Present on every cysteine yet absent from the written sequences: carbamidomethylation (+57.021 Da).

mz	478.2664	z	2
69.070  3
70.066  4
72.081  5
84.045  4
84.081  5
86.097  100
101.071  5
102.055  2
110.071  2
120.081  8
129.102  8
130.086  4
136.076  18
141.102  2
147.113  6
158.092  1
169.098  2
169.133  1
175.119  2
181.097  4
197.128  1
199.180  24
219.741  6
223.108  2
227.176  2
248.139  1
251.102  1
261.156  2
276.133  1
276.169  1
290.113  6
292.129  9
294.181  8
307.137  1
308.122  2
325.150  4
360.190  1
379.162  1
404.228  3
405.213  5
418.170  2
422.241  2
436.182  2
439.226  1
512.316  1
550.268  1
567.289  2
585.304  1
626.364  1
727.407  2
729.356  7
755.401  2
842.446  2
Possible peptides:
#1 IIGSYQFK [0.99]
Explained intensity: 82% | Source protein: Rhoptry neck protein 3 (PF3D7_1252100, Q8I4R5) | Protein's organism: Plasmodium falciparum | Residues the ladder does not order: G3-S4
Fragment annotation:
84.045 → Q-NH3 immonium
84.081 → K-NH3 immonium
86.097 → L/I immonium
101.071 → Q immonium
120.081 → F immonium
129.102 → y1-H2O
130.086 → y1-NH3
136.076 → Y immonium
147.113 → y1
199.180 → a2
223.108 → internal SY-CO
227.176 → b2
248.139 → internal QF-CO
251.102 → internal SY
276.133 → internal QF
276.169 → y2-H2O
290.113 → internal GSY-H2O
292.129 → internal YQ
294.181 → y2
308.122 → internal GSY
379.162 → internal SYQ
404.228 → y3-H2O
405.213 → y3-NH3
422.241 → y3
436.182 → internal GSYQ
567.289 → y4-H2O
585.304 → y4
729.356 → y6
842.446 → y7

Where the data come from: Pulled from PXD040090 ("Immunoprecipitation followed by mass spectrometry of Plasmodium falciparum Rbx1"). Material from Plasmodium falciparum 3D7 was analysed. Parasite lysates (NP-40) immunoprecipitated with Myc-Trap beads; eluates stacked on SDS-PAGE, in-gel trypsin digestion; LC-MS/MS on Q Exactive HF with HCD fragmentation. Proteins were proteolysed with trypsin. MS2 spectra: HCD, acquired on Q Exactive HF.